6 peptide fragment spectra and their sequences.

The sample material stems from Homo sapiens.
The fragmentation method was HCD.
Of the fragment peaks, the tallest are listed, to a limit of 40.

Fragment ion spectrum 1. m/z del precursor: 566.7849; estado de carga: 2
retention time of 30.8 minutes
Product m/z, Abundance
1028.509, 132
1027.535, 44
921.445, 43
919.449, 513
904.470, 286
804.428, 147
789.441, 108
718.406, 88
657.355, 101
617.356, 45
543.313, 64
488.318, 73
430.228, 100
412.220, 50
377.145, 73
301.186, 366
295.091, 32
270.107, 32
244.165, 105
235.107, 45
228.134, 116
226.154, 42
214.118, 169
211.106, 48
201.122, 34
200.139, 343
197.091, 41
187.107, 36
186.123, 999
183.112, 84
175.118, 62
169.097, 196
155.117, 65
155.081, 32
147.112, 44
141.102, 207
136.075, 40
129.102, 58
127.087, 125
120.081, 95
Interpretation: NVDFNLEGPK, 99%
Mass error: -0.7 ppm
Source protein: Neuroblast differentiation-associated protein AHNAK (AHNAK, Q09666)
Annotated peaks: immonium F 120.081 | int GP-CO 127.087 | y1-H2O 129.102 | y1 147.112 | int GP 155.081 | a2 186.123 | b2-NH3 197.091 | int NL-CO 200.139 | b2 214.118 | y2-H2O 226.154 | int NL 228.134 | y2 244.165 | y3 301.186 | int DFN 377.145 | y4-H2O 412.220 | y4 430.228 | y5 543.313 | y6 657.355 | y7 804.428 | y8 919.449

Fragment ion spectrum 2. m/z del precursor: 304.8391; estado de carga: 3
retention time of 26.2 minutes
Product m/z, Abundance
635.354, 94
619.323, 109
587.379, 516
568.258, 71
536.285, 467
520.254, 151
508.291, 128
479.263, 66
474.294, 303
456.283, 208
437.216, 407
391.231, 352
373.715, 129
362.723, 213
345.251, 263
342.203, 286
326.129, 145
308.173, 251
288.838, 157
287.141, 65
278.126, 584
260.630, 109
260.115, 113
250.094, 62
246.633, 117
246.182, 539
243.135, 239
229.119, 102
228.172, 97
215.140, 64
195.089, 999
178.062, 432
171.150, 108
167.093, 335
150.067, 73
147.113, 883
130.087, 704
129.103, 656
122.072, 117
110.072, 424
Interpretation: MGHIEVVK, 99%
Mass error: +6.1 ppm
Source protein: Serine/threonine-protein phosphatase 6 regulatory ankyrin repeat subunit A (ANKRD28, O15084)
Annotated peaks: immonium H 110.072 | y1-H2O 129.103 | y1-NH3 130.087 | y1 147.113 | int GH-CO 167.093 | int GH 195.089 | int IE-CO 215.140 | y2-H2O 228.172 | int EV 229.119 | int IE 243.135 | y2 246.182 | int GHI 308.173 | b3 326.129 | int IEV 342.203 | y3 345.251 | y6++ 362.723 | y7++ 391.231 | int GHIE 437.216 | y4-H2O 456.283 | y4 474.294 | int HIEV 479.263 | b5 568.258 | y5 587.379

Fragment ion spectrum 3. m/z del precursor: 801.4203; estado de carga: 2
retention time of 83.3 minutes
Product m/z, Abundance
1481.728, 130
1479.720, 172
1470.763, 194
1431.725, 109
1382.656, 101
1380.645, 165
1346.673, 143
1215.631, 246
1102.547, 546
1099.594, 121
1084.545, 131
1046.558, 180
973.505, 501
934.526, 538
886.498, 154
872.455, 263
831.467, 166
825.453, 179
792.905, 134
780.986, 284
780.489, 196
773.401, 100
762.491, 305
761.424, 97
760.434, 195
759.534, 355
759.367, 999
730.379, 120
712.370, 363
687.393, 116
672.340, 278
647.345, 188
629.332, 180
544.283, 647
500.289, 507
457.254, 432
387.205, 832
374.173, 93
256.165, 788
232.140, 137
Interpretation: [Carbamyl]-LVMLETLSQSPQGR, 99%
Mass error: +1.1 ppm
Source protein: Poly(rC)-binding protein 1 (PCBP1, Q15365)
Annotated peaks: y2 232.140 | b2 256.165 | int MLE 374.173 | b3 387.205 | y4 457.254 | b4 500.289 | y5 544.283 | b5 629.332 | y6 672.340 | b6-H2O 712.370 | b6 730.379 | y7 759.367 | precursor-NH3++ 792.905 | b7-H2O 825.453 | y8 872.455 | y9 973.505 | y10-H2O 1084.545 | y10 1102.547 | y11 1215.631 | y12 1346.673

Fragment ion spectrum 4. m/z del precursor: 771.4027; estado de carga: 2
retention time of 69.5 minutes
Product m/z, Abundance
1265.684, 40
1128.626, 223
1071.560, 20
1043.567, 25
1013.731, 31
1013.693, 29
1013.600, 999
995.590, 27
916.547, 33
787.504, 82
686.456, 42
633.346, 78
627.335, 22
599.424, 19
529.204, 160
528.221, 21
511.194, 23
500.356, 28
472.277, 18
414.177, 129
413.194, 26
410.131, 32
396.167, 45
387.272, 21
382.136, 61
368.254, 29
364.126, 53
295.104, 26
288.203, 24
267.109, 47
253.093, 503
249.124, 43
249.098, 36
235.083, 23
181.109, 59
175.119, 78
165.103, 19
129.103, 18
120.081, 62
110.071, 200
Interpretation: FQ[Deamidated]HDPETSVLVLR, 99%
Mass error: +1.5 ppm
Source protein: Neutral alpha-glucosidase AB (GANAB, Q14697)
Annotated peaks: immonium H 110.071 | immonium F 120.081 | y1 175.119 | a2 249.124 | int HD 253.093 | int Q[Deamidated]H 267.109 | y2 288.203 | int Q[Deamidated]HD 382.136 | y3 387.272 | b3-H2O 396.167 | b3 414.177 | y4 500.356 | b4-H2O 511.194 | b4 529.204 | y5 599.424 | int PETSVL 627.335 | y11++ 633.346 | y6 686.456 | y7 787.504 | y8 916.547 | y9-H2O 995.590 | y9 1013.600 | y10 1128.626 | y11 1265.684

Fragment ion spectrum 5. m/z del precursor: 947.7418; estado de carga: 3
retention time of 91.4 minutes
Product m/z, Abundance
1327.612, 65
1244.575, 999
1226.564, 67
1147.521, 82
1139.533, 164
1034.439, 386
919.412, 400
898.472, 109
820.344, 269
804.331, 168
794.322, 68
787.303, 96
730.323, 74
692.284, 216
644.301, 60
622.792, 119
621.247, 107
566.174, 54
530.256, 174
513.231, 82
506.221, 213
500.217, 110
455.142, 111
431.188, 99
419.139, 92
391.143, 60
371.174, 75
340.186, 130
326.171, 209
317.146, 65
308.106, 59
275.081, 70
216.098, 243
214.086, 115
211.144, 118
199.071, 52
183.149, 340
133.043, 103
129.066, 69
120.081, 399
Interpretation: TNTNVNC[Carbamidomethyl]PIEC[Carbamidomethyl]FM[Oxidation]PLDVQADREDS, 99%
Mass error: -0.6 ppm
Source protein: Fibronectin (FN1, P02751)
Annotated peaks: immonium F 120.081 | immonium C(cam) 133.043 | int PI-CO 183.149 | b2-NH3 199.071 | int PI 211.144 | b2 216.098 | int NC[Carbamidomethyl] 275.081 | int C[Carbamidomethyl]F 308.106 | b3 317.146 | int PLD 326.171 | int PIE 340.186 | int C[Carbamidomethyl]PI 371.174 | b4 431.188 | int C[Carbamidomethyl]FM[Oxidation] 455.142 | int C[Carbamidomethyl]PIE 500.217 | y4 506.221 | b5-NH3 513.231 | b5 530.256 | y5 621.247 | y11++ 622.792 | b6 644.301 | y6 692.284 | b7-NH3 787.303 | int PIEC[Carbamidomethyl]FM[Oxidation] 794.322 | b7 804.331 | y7 820.344 | y8 919.412 | y9 1034.439 | y10 1147.521 | y11-H2O 1226.564 | y11 1244.575 | y12-CH4SO 1327.612

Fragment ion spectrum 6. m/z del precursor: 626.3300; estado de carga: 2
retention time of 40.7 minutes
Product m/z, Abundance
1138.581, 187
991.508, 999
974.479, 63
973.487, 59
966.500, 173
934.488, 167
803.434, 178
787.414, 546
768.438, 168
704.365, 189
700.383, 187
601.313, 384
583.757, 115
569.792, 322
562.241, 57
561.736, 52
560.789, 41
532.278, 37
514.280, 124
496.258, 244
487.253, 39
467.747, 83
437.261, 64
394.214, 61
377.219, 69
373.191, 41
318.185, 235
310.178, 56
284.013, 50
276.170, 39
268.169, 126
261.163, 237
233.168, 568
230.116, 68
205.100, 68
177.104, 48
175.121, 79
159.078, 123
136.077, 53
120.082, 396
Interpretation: IFGFSVSHTTR, 99%
Mass error: +3.7 ppm
Source protein: Guanylate kinase (GUK1, Q16774)
Annotated peaks: immonium F 120.082 | y1 175.121 | int FG-CO 177.104 | int FG 205.100 | a2 233.168 | b2 261.163 | y2 276.170 | b3 318.185 | y3 377.219 | y7++ 394.214 | y8++ 467.747 | y9-H2O++ 487.253 | y9++ 496.258 | y4 514.280 | y10-H2O++ 560.789 | y10++ 569.792 | y5 601.313 | y6 700.383 | y7 787.414 | y8 934.488 | y9-NH3 974.479 | y9 991.508 | y10 1138.581